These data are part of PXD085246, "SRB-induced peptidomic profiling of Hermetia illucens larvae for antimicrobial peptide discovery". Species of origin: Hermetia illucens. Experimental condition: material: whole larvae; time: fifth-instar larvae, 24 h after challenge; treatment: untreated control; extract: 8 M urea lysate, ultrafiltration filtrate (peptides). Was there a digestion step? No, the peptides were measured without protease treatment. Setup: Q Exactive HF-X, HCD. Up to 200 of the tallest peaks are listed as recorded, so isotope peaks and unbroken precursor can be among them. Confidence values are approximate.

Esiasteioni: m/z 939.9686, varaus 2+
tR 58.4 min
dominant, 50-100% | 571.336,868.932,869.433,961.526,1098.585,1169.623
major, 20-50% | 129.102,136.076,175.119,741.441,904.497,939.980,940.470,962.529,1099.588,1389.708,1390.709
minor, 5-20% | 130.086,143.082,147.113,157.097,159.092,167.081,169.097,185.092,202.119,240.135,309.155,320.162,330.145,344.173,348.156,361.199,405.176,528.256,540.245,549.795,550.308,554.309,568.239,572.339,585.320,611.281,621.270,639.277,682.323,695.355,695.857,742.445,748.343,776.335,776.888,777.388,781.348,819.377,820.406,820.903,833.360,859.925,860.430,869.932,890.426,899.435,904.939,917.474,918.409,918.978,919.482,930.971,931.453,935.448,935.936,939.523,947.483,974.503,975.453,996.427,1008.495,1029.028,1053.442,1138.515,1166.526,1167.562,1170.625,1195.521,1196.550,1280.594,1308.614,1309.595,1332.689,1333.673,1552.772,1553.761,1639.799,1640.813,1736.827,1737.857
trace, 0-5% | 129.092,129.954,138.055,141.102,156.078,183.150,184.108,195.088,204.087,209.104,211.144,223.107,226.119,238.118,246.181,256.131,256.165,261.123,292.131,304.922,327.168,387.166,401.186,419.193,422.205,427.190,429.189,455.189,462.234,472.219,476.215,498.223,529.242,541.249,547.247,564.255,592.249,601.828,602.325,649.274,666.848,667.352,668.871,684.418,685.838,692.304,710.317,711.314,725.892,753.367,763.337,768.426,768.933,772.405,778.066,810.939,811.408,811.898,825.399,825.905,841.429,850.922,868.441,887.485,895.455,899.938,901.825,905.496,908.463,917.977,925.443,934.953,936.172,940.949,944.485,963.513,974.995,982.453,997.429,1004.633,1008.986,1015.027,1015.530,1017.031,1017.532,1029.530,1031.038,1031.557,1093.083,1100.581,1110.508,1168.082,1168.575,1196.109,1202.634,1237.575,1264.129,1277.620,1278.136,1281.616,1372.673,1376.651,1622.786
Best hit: AAPSYGYAHGYGIPIWR, 0.99
Mods: none
Molecular formula: C90H123N23O22
Calculated monoisotopic mass: 1877.9213 Da
Error: +0.7 ppm
Backbone bonds with an ion: 14 of 16
Species: Hermetia illucens
Order not shown by the fragments: P14-I15
Assigned peaks: imm. Y = 136.076, internal-AP-CO = 141.102, b2 = 143.082, internal-PS-CO = 157.097, imm. W = 159.092, internal-PS-H2O = 167.081, internal-AP = 169.097, y1 = 175.119, internal-IP-CO = 183.150, internal-PS = 185.092, internal-HG = 195.088, internal-AH = 209.104, internal-IP = 211.144, internal-APS-H2O = 238.118, b3 = 240.135, internal-APS = 256.131, internal-GYA = 292.131, b4-H2O = 309.155, b4 = 327.168, internal-PSY-H2O = 330.145, y2-NH3 = 344.173, internal-PSY = 348.156, y2 = 361.199, internal-PSYG = 405.176, internal-APSY = 419.193, internal-GYAH = 429.189, b5-H2O = 472.219, b6-H2O = 529.242, b6 = 547.247, y9 2+ = 549.795, y4-NH3 = 554.309, internal-PSYGY = 568.239, y4 = 571.336, y4 isotope = 572.339, y10 2+ = 585.320, internal-PSYGYA = 639.277, y11 2+ = 666.848, y11 2+ isotope = 667.352, a7 = 682.323, y5 = 684.418, b7-H2O = 692.304, y12 2+ = 695.355, y12 2+ isotope = 695.857, b7 = 710.317, b7 isotope = 711.314, y6 = 741.441, y6 isotope = 742.445, b8-H2O = 763.337, y13 2+ = 776.888, y13 2+ isotope = 777.388, b8 = 781.348, y14-H2O 2+ = 811.408, y14-NH3 2+ = 811.898, y14 2+ = 820.406, y14 2+ isotope = 820.903, y15-H2O 2+ = 859.925, y15-H2O 2+ isotope = 860.430, y15 2+ = 868.932, y15 2+ isotope = 869.433, y15 2+ 2nd isotope = 869.932, y7-NH3 = 887.485, y16-H2O 2+ = 895.455, y7 = 904.497, y7 isotope = 905.496, b9 = 918.409, p-H2O 2+ = 930.971, p-NH3 2+ = 931.453, y8 = 961.526, y8 isotope = 962.529, y9 = 1098.585, y9 isotope = 1099.588, y10 = 1169.623, y10 isotope = 1170.625, b12 = 1195.521, b13 = 1308.614, y11 = 1332.689, y12-NH3 = 1372.673, y12 = 1389.708, y12 isotope = 1390.709, y13 = 1552.772, y14-NH3 = 1622.786, y14 = 1639.799, y14 isotope = 1640.813